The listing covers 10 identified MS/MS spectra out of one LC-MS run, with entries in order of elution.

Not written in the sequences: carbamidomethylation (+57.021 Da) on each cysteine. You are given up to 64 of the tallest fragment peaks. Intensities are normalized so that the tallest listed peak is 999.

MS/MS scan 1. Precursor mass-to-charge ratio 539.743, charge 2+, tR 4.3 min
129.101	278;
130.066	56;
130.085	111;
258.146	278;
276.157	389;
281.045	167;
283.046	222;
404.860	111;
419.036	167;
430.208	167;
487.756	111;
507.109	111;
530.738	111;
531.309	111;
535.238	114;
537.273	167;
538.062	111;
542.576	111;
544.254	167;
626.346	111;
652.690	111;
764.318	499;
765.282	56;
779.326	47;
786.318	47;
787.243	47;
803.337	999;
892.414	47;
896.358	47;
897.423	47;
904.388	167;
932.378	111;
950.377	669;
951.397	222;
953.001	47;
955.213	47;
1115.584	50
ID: KWNDGSDEK
Conf.: high, 99%
Share of listed intensity explained: 47% | Bond coverage: 4 of 8 | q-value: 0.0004
Matched peaks:
y1-NH3	130.085
y2-H2O	258.146
y2	276.157
precursor-H2O^2	530.738
y5	535.238
b4	544.254
y7	764.318
b7-NH3	786.318
b7	803.337
a8	904.388
b8	932.378

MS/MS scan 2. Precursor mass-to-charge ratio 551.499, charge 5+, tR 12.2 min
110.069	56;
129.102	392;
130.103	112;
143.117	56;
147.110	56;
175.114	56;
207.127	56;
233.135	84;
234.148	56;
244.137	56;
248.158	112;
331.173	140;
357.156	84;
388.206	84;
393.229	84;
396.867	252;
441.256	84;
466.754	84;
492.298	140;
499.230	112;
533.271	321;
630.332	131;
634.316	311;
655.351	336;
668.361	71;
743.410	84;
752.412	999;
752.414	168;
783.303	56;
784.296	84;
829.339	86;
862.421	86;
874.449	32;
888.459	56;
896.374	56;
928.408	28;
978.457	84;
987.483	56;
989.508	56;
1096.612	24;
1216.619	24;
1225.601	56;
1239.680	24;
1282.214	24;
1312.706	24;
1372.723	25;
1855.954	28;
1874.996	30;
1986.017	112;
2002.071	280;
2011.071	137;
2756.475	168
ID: KVCEILDKNRPQSAPHKPYVAFR
Conf.: fairly high, 90%
Share of listed intensity explained: 41% | Bond coverage: 7 of 22 | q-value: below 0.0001
Matched peaks:
imm(H)	110.069
b3	388.206
y3	393.229
y4	492.298
b4-H2O	499.230
b5	630.332
y5	655.351
b11-H2O^2	668.361
b6	743.410
y6	752.412
b16-H2O	1855.954
b17	2002.071
y17	2011.071

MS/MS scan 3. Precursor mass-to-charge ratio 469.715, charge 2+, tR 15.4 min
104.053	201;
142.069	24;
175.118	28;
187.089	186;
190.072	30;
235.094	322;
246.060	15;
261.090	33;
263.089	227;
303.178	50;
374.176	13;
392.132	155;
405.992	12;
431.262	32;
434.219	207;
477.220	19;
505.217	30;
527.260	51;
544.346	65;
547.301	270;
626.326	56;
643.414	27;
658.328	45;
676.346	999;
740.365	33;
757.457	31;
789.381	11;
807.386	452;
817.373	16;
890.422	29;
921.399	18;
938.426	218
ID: MMEIMQR
Conf.: high, 99%
Share of listed intensity explained: 83% | Bond coverage: 6 of 6 | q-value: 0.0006
Matched peaks:
imm(M)	104.053
y1	175.118
a2	235.094
int(ME)	261.090
b2	263.089
y2	303.178
int(MEI)	374.176
b3	392.132
y3	434.219
a4	477.220
b4	505.217
y4	547.301
y5	676.346
y6-H2O	789.381
y6	807.386
precursor	938.426

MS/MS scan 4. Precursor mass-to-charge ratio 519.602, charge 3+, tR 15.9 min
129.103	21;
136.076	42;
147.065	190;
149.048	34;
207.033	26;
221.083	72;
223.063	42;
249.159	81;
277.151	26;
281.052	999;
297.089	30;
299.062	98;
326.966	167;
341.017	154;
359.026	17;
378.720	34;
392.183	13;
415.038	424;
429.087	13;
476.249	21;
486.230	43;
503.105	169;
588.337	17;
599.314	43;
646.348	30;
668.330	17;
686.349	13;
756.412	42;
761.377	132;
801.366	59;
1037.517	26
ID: RVDDLSDPAAQLEK
Conf.: fairly high, 90%
Share of listed intensity explained: 10% | Bond coverage: 5 of 13 | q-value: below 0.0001
Matched peaks:
y1-H2O	129.103
y7^2	378.720
b7-H2O^2	392.183
b4	486.230
y5	588.337
b5	599.314
b6-H2O	668.330
b6	686.349
y7	756.412
b7	801.366

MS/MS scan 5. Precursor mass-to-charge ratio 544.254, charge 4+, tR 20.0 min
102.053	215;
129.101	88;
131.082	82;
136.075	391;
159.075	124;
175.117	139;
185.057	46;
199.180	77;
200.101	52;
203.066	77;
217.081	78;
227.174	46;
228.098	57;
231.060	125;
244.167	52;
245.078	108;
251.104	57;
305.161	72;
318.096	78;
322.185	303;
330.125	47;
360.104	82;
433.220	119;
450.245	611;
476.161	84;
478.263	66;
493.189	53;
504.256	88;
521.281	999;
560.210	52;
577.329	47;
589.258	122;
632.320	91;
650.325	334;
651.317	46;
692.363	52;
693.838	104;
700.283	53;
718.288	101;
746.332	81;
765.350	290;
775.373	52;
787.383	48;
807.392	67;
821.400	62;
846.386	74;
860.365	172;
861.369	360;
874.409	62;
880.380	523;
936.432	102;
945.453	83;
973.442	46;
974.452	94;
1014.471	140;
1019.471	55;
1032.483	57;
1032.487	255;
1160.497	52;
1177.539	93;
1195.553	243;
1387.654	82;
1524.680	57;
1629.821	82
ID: ASSDDLEKVSYVDDEAQFR
Conf.: high, 99%
Share of listed intensity explained: 71% | Bond coverage: 14 of 18 | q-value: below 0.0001
Matched peaks:
imm(E)	102.053
a2	131.082
imm(Y)	136.075
b2	159.075
y1	175.117
int(SD-H2O)	185.057
int(AQ)	200.101
int(SD)	203.066
int(DE-CO)	217.081
b3-H2O	228.098
int(DD)	231.060
int(DE)	245.078
int(SY)	251.104
y2-NH3	305.161
y2	322.185
int(DDE)	360.104
y3-NH3	433.220
y3	450.245
b5	476.161
int(KVSY)	478.263
int(YVDD)	493.189
y4-NH3	504.256
y4	521.281
y5-H2O	632.320
y5	650.325
b7-H2O	700.283
b7	718.288
y6	765.350
b8	846.386
y7	880.380
b9	945.453
b10-H2O	1014.471
b10	1032.483
b11-H2O	1177.539
b11	1195.553
b14	1524.680

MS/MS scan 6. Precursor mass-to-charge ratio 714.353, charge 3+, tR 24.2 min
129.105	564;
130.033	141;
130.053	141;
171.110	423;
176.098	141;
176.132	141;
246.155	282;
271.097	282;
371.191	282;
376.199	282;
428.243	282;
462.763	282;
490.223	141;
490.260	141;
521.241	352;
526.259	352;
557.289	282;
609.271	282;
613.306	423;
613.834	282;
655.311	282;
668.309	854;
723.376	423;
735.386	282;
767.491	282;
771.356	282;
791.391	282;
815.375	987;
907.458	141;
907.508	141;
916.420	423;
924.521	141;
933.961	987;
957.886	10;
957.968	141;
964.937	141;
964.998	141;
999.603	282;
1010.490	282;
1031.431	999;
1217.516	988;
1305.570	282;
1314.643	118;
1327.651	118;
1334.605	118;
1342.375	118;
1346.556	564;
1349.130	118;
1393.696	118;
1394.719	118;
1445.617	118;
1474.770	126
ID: RKPVSQVEWDTFFDSSGR
Conf.: fairly high, 90%
Share of listed intensity explained: 41% | Bond coverage: 8 of 17 | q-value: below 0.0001
Matched peaks:
b8^2	462.763
y5	521.241
y10^2	609.271
b10^2	613.306
y6	668.309
y7	815.375
b8-NH3	907.508
y8	916.420
b8	924.521
y9	1031.431
y10	1217.516
y11	1346.556
y12	1445.617

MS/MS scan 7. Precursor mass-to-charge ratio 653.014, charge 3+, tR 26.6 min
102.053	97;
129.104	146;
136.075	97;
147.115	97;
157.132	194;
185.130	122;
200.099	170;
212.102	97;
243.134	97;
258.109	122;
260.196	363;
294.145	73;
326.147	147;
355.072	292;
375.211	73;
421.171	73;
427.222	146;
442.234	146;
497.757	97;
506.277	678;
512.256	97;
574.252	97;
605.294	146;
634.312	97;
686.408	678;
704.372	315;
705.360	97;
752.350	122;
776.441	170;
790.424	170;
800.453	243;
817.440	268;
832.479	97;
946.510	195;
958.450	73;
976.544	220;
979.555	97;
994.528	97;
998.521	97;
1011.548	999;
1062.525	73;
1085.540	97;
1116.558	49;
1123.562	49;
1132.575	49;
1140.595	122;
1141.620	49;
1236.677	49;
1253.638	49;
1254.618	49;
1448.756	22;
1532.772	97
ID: ALQEYVLEPNNPTLDIK
Conf.: high, 99%
Share of listed intensity explained: 67% | Bond coverage: 10 of 16 | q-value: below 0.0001
Matched peaks:
y1-H2O	129.104
imm(Y)	136.075
y1	147.115
a2	157.132
b2	185.130
int(PN)	212.102
int(LE)	243.134
int(QE)	258.109
y2	260.196
int(PNN)	326.147
int(QEY)	421.171
int(PTLD)	427.222
b4	442.234
y9-NH3^2	497.757
y9^2	506.277
b5	605.294
y6	686.408
b6	704.372
y7	800.453
b7	817.440
y9-NH3	994.528
y9	1011.548
y10-NH3	1123.562
y10	1140.595
b11-H2O	1253.638
b11-NH3	1254.618

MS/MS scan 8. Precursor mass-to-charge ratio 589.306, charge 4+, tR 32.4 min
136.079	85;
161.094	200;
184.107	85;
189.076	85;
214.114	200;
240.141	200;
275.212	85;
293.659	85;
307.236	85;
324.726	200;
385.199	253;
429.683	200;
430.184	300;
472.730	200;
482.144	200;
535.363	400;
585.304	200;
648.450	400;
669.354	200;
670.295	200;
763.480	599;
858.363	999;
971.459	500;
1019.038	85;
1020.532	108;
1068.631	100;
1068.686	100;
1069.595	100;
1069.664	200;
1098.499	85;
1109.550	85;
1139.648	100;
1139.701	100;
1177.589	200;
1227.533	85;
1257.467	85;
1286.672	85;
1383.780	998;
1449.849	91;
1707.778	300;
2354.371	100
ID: STMTHYHIPFASAFDIIFKK
Conf.: fairly high, 90%
Share of listed intensity explained: 54% | Bond coverage: 8 of 19 | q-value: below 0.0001
Matched peaks:
imm(Y)	136.079
a2	161.094
y2	275.212
y5^2	324.726
b7^2	429.683
y4	535.363
y5	648.450
y6	763.480
b7	858.363
b8	971.459
y9	1068.631
y10	1139.648
y12	1383.780

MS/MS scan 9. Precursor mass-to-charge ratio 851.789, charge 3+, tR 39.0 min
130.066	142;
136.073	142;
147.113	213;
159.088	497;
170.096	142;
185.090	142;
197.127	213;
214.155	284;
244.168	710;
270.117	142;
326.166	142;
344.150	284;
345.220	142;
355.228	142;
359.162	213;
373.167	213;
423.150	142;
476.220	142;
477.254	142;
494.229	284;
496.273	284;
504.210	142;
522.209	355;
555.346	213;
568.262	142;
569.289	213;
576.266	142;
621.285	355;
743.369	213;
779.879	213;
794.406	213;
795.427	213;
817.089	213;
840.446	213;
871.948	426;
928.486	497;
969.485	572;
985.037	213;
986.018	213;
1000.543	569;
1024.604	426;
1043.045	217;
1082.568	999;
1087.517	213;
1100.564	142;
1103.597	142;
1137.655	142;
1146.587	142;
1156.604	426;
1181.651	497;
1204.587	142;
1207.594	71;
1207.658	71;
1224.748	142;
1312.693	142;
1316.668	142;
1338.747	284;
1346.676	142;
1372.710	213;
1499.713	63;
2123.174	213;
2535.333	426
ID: QIIDDIIAIWKEDPSSESLGVPK
Conf.: fairly high, 90%
Share of listed intensity explained: 30% | Bond coverage: 10 of 22 | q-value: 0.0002
Matched peaks:
y1	147.113
a2	214.155
y2	244.168
b3	355.228
b5-NH3	568.262
y14^2	779.879
y16^2	871.948
y17^2	928.486
y18^2	985.037
y10	1000.543
b21-H2O^2	1146.587
y21^2	1156.604
b10	1181.651
y13	1372.710

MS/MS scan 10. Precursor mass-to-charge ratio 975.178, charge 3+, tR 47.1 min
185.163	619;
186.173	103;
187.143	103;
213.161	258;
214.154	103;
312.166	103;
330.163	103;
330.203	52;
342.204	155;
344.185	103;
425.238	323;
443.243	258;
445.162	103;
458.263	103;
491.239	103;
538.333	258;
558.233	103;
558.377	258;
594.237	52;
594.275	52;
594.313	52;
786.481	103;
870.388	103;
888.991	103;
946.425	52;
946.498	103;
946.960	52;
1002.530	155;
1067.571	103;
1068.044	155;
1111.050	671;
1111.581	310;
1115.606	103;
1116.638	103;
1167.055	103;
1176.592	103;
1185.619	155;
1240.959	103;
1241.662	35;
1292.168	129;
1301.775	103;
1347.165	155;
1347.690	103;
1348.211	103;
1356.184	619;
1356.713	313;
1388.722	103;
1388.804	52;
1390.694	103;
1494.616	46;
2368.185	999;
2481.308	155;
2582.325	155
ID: IVETIFSNQDLFQSWLTDLDKVVGR
Conf.: fairly high, 90%
Share of listed intensity explained: 61% | Bond coverage: 10 of 24 | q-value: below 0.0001
Matched peaks:
a2	185.163
b2	213.161
int(VET)	330.163
b3	342.204
b4-H2O	425.238
b4	443.243
b5-H2O	538.333
y5	558.377
y7	786.481
y15^2	888.991
y16^2	946.498
y18^2	1067.571
y19^2	1111.050
y23-H2O^2	1347.165
y23-NH3^2	1347.690
y23^2	1356.184
b12-NH3	1390.694
y20	2368.185
y21	2481.308
y22	2582.325

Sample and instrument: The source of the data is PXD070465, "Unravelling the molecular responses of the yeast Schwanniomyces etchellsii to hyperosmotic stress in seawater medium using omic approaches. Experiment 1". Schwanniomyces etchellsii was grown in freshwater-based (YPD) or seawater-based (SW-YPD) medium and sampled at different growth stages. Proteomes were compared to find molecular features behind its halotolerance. Sample details: organism: Schwanniomyces etchellsii; strain: CECT 11406; material: yeast cells. Enzymatic digestion was performed using trypsin. The experiment used TripleTOF 6600+ as its mass spectrometer.